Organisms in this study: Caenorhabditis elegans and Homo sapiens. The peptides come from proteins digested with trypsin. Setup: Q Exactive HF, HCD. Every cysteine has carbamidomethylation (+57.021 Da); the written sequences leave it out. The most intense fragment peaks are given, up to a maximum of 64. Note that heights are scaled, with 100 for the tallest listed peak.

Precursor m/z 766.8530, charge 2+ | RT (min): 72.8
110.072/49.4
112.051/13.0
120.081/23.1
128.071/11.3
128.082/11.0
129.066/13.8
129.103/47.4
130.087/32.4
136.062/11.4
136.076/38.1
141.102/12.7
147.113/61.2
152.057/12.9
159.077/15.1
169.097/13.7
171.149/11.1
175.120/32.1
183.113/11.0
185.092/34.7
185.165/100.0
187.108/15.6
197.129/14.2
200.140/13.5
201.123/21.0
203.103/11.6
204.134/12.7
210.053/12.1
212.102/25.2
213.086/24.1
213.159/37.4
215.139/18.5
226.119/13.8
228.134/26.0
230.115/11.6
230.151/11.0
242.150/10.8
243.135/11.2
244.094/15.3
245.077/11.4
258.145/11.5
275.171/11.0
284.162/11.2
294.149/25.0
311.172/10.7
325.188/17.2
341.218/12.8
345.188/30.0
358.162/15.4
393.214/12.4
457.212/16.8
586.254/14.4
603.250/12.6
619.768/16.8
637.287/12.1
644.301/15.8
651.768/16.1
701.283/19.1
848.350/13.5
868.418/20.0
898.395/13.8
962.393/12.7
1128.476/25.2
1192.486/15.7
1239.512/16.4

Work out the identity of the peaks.
147.113 → y1
294.149 → y2
457.212 → y3
586.254 → y4
701.283 → y5
848.350 → y6
962.393 → y7
1192.486 → y9
213.159 → b2
341.218 → b3
129.103 → y1-H2O
130.087 → y1-NH3
230.151 → y2-CH4SO
393.214 → y3-CH4SO
637.287 → y5-CH4SO
898.395 → y7-CH4SO
651.768 → y10-H2O²⁺
185.165 → a2
120.081 → immonium F
136.076 → immonium Y

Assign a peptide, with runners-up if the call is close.
#1 LVQTENFDEYM(+15.99)K	0.99

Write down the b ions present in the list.
b2 and b3.

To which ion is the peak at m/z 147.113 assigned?
m/z 147.113: y1, the last residue (K), charge 1+.